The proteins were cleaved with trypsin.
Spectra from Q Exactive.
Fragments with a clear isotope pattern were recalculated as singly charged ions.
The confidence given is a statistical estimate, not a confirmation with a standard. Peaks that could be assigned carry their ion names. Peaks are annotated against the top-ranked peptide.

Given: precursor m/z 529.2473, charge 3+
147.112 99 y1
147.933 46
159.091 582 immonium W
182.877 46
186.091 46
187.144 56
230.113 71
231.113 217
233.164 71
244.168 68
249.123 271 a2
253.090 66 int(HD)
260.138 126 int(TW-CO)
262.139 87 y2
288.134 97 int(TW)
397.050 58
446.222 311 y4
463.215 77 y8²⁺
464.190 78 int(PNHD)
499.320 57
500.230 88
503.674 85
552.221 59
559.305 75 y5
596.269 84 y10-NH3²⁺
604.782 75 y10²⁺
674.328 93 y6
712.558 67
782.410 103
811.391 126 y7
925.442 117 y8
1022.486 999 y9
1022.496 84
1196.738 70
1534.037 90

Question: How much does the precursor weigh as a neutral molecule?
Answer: 1584.720 Da = 3 × (m/z − 1.00728).

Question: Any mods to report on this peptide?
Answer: No reportable modification.

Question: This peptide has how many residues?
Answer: It contains 13 residues.

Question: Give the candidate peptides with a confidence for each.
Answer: EFTWPNHDLPSDK
Match confidence: 0.99

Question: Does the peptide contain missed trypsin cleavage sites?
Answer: None present.

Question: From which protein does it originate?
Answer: Unconventional myosin-Id (MYO1D, O94832), residues 644 to 656.

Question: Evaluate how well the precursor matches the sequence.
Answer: Error -0.5 ppm vs. calculated m/z 529.2476.